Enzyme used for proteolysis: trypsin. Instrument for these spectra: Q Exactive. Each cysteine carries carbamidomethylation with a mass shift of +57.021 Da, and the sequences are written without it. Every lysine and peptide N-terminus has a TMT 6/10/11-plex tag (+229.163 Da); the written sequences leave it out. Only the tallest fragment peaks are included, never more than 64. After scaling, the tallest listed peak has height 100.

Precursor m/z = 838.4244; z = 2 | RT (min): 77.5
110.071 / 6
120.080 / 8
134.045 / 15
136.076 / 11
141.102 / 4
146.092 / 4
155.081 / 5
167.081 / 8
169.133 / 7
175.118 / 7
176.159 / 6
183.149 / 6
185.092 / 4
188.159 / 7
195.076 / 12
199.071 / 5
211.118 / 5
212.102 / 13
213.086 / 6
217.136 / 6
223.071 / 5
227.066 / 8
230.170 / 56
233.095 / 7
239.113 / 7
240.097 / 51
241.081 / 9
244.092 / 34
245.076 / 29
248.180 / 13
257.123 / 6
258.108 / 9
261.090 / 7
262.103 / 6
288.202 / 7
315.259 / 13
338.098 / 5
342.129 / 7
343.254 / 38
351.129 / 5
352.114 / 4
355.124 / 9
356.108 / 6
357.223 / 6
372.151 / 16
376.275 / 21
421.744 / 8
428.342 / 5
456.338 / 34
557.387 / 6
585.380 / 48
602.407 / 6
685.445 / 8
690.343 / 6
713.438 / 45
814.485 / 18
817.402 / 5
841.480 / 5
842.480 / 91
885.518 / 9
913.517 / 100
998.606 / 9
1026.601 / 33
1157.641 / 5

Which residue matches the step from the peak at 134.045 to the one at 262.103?
Taking the difference yields 128.058, in agreement with glutamine (Q), residue mass 128.059.

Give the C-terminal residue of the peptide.
D = aspartate.

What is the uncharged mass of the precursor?
Take the m/z, subtract 1.00728, multiply what remains by 2, and you get 1674.834 Da.

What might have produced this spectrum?
LLEQEALMEQQD
Match confidence: 99%

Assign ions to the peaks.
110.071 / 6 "?"
120.080 / 8 "?"
134.045 / 15 "y1"
136.076 / 11 "?"
141.102 / 4 "?"
146.092 / 4 "?"
155.081 / 5 "?"
167.081 / 8 "?"
169.133 / 7 "?"
175.118 / 7 "?"
176.159 / 6 "?"
183.149 / 6 "?"
185.092 / 4 "?"
188.159 / 7 "?"
195.076 / 12 "?"
199.071 / 5 "?"
211.118 / 5 "?"
212.102 / 13 "?"
213.086 / 6 "?"
217.136 / 6 "?"
223.071 / 5 "?"
227.066 / 8 "?"
230.170 / 56 "intact tag"
233.095 / 7 "internal ME-CO"
239.113 / 7 "?"
240.097 / 51 "internal EQ-H2O"
241.081 / 9 "?"
244.092 / 34 "y2-H2O"
245.076 / 29 "y2-NH3"
248.180 / 13 "?"
257.123 / 6 "internal QQ"
258.108 / 9 "internal EQ"
261.090 / 7 "internal ME"
262.103 / 6 "y2"
288.202 / 7 "?"
315.259 / 13 "a1"
338.098 / 5 "?"
342.129 / 7 "?"
343.254 / 38 "b1"
351.129 / 5 "?"
352.114 / 4 "?"
355.124 / 9 "?"
356.108 / 6 "?"
357.223 / 6 "?"
372.151 / 16 "y3-H2O"
376.275 / 21 "?"
421.744 / 8 "?"
428.342 / 5 "a2"
456.338 / 34 "b2"
557.387 / 6 "a3"
585.380 / 48 "b3"
602.407 / 6 "?"
685.445 / 8 "a4"
690.343 / 6 "?"
713.438 / 45 "b4"
814.485 / 18 "a5"
817.402 / 5 "?"
841.480 / 5 "?"
842.480 / 91 "b5"
885.518 / 9 "a6"
913.517 / 100 "b6"
998.606 / 9 "a7"
1026.601 / 33 "b7"
1157.641 / 5 "b8"

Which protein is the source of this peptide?
Formin-like protein 2 (FMNL2, Q96PY5), residues 1002 to 1013.

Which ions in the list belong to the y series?
y1 and y2.

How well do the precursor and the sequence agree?
m/z calculated: 838.4241. Resulting error: +0.3 ppm.